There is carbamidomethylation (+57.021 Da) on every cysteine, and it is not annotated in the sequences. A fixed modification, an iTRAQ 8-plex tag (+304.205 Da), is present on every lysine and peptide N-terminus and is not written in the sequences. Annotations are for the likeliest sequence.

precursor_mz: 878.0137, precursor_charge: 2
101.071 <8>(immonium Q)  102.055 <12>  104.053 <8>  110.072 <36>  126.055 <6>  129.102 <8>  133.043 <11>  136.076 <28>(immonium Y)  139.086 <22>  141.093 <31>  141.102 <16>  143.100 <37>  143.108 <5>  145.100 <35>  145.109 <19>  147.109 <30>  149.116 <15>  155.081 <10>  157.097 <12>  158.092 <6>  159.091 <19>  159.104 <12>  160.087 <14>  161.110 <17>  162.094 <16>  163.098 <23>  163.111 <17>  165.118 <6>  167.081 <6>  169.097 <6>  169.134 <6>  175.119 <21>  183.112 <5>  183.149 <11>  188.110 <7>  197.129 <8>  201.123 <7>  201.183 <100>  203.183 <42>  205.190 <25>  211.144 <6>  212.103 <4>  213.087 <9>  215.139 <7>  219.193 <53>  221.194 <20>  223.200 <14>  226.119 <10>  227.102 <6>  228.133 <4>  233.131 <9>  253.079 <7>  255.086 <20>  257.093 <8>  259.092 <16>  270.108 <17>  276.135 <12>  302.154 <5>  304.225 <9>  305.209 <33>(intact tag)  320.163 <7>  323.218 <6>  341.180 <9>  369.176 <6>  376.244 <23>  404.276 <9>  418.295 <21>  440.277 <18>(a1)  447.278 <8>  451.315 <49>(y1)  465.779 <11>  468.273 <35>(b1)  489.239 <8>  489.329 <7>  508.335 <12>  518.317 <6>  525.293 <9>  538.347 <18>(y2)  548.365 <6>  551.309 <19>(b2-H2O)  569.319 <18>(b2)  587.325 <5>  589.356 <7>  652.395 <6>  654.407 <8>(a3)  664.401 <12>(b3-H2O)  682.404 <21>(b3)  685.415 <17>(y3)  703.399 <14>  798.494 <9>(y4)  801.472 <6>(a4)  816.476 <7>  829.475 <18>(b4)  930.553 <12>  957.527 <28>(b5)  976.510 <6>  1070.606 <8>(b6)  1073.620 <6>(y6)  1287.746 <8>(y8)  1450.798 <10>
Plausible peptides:
#1 YTLFQIFSK	firm, 99%
Molecular formula: C71[13C]14H131N17[15N]2O20
Monoisotopic mass: 1754.0228 Da
Precursor mass error: -5.7 ppm
Matched intensity: 24%
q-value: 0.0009
Stretches of unproven order: none

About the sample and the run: Taxon: Homo sapiens. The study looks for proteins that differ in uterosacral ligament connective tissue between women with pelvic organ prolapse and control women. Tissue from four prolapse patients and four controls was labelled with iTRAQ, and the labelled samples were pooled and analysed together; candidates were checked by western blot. Experimental condition: material: uterosacral ligament connective tissue. Proteolysis was carried out with trypsin. Run on Q Exactive.